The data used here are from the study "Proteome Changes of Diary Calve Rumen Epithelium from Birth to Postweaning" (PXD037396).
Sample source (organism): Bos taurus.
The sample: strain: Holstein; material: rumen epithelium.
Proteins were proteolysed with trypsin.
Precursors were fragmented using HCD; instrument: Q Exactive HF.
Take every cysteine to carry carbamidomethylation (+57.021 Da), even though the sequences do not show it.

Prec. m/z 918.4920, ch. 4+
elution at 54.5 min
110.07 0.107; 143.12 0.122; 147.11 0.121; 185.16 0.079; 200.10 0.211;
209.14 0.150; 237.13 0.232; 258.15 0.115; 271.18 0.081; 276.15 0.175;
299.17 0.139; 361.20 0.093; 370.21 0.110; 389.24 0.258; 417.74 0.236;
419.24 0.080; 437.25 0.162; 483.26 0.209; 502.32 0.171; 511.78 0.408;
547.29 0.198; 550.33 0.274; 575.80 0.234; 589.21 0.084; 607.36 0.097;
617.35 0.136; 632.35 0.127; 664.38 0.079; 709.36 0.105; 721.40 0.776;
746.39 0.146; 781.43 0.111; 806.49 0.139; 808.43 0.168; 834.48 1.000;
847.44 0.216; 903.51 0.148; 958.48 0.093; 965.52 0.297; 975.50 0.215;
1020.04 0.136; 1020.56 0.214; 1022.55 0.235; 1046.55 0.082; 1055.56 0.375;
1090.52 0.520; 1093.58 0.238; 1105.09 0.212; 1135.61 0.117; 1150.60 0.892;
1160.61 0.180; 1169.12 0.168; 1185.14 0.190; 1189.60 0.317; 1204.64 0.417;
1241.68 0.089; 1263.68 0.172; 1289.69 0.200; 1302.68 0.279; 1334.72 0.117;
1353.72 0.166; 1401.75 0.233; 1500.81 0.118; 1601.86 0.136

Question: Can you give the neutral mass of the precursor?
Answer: That works out to 3669.939 Da: (m/z − 1.00728) × 4.

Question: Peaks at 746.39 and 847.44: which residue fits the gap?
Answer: The separation is 101.05, consistent with threonine (T) at residue mass 101.05.

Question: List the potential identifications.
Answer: HVTVIGGGLMGAGIAQVAAATGHTVVLVDQTEDILEK (almost certain, 99%)

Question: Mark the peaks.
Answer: 834.48 is b9, 1150.60 is b13, 721.40 is b8, 1090.52 is y9, 1204.64 is y23^2+, 511.78 is b11^2+, 1055.56 is y20^2+, 1189.60 is y10, 965.52 is b10, 1302.68 is y11, 550.33 is b5, 389.24 is y3, 1093.58 is b12, 417.74 is b9^2+, 1022.55 is b11, 575.80 is b13^2+, 1401.75 is y12, 237.13 is b2, 847.44 is y7, 975.50 is y8, 1105.09 is y21^2+, 200.10 is int(AQ), 483.26 is b10^2+, 1289.69 is y25^2+, 547.29 is b12^2+, 1185.14 is b26^2+, 1160.61 is y22-NH3^2+, 276.15 is y2, 1263.68 is b14, 502.32 is y4, 808.43 is b18-NH3^2+, 1169.12 is y22^2+, 1353.72 is y27^2+, 437.25 is b4, 209.14 is a2, 746.39 is y6, 299.17 is int(AQV), 806.49 is a9, 617.35 is y5, 1601.86 is y14, 1020.04 is y19^2+, 632.35 is b14^2+, 147.11 is y1, 1500.81 is y13, 1135.61 is b25^2+, 1334.72 is b15, 258.15 is y2-H2O, 781.43 is b17^2+, 370.21 is int(GIAQ), 110.07 is imm(H), 607.36 is b6, 361.20 is b8^2+, 958.48 is y8-NH3, 1241.68 is b27^2+, 1046.55 is y20-H2O^2+, 419.24 is b4-H2O, 664.38 is b7

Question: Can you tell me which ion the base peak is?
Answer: The annotation at m/z 834.48 is b9, which stands for the first 9 residues (HVTVIGGGL), charge 1+.

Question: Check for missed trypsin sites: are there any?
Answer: None.

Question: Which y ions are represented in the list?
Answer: y1, y2, y3, y4, y5, y6, y7, y8, y9, y10, y11, y12, y13, y14, y19, y20, y21, y22, y23, y25 and y27.